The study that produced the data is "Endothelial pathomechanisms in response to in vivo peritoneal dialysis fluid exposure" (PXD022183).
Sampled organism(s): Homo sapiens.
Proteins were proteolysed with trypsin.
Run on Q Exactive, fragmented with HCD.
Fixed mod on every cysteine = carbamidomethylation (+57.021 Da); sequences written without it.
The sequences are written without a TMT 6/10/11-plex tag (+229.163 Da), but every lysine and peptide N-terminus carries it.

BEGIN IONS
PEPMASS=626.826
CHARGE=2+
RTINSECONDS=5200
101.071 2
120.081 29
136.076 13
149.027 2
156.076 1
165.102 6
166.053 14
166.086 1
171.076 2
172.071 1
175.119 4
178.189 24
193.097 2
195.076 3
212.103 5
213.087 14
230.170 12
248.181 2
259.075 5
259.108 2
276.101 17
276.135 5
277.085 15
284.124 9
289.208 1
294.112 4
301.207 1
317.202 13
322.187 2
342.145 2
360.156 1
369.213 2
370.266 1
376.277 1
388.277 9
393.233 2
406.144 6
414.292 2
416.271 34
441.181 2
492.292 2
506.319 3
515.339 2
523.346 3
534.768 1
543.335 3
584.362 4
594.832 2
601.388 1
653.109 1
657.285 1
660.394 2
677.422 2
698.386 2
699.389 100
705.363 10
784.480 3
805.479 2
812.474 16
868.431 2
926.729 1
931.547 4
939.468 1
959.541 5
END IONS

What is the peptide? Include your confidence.
SVPADIFQM[Oxidation] - 99%

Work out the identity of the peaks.
166.053 is y1, 294.112 is y2, 441.181 is y3, 317.202 is b1, 416.271 is b2, 584.362 is b4, 699.389 is b5, 812.474 is b6, 959.541 is b7, 276.101 is y2-H2O, 277.085 is y2-NH3, 289.208 is a1, 388.277 is a2, 784.480 is a6, 931.547 is a7, 594.832 is precursor-CH4SO++, 276.135 is internal FQ, 284.124 is internal PAD, 101.071 is imm Q, 120.081 is imm F, 230.170 is intact tag

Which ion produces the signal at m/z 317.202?
The signal at m/z 317.202 is annotated b1: the first residue (S), charge 1+.

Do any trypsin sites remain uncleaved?
Missed cleavages: none.

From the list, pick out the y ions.
y1, y2 and y3.